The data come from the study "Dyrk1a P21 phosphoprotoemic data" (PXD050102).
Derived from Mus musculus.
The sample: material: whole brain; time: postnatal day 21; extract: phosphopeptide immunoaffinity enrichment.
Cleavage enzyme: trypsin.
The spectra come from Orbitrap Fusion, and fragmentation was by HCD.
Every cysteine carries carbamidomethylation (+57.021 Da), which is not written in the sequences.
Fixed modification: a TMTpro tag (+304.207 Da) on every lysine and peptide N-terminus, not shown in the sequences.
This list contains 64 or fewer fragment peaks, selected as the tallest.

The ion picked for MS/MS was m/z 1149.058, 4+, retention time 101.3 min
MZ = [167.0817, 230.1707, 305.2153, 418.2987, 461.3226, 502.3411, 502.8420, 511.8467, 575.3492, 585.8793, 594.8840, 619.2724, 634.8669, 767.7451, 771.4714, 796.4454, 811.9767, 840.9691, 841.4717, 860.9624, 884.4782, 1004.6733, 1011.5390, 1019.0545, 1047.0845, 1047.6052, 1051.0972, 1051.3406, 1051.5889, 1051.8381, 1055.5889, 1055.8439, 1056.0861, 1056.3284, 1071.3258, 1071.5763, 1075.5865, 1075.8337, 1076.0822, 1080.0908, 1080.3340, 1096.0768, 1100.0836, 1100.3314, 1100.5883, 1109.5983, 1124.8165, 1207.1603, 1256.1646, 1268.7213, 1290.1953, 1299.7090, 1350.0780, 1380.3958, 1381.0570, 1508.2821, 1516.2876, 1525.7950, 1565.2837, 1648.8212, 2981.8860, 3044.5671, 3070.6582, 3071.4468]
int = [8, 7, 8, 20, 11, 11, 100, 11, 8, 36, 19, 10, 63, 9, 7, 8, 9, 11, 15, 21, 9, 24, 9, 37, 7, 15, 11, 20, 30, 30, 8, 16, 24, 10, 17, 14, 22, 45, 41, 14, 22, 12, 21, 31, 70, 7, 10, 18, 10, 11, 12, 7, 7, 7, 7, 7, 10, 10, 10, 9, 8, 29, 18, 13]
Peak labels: [(502.8420, "b4-H3PO4++"), (634.8669, "b6-H3PO4++"), (1019.0545, "y20++"), (1004.6733, "b4-H3PO4+"), (860.9624, "b10-H3PO4++"), (418.2987, "b1+"), (1207.1603, "y24-H3PO4++"), (841.4717, "y16++ isotope"), (1047.6052, "y10+"), (461.3226, "b3++"), (840.9691, "y16++"), (1268.7213, "b6-H3PO4+"), (1565.2837, "y30-H3PO4++"), (884.4782, "y17++"), (796.4454, "b9-H3PO4++"), (305.2153, "cleaved tag")]
Ranking:
#1 IAKT(ph)PS(ph)PPEEPS(ph)PLPS(ph)PTASPNHTLAPASPAPVRPR (0.85)
Modified residues: phosphorylation on T4, phosphorylation on S6, phosphorylation on S12 and phosphorylation on S16; Theoretical neutral mass: 4592.2169 Da; Cleavages seen: 6 of 35; Neutral mass: 4592.203 Da; Order not shown by the fragments: A2-K3, T4-S16, P17-A19, P21-A26, P27-R36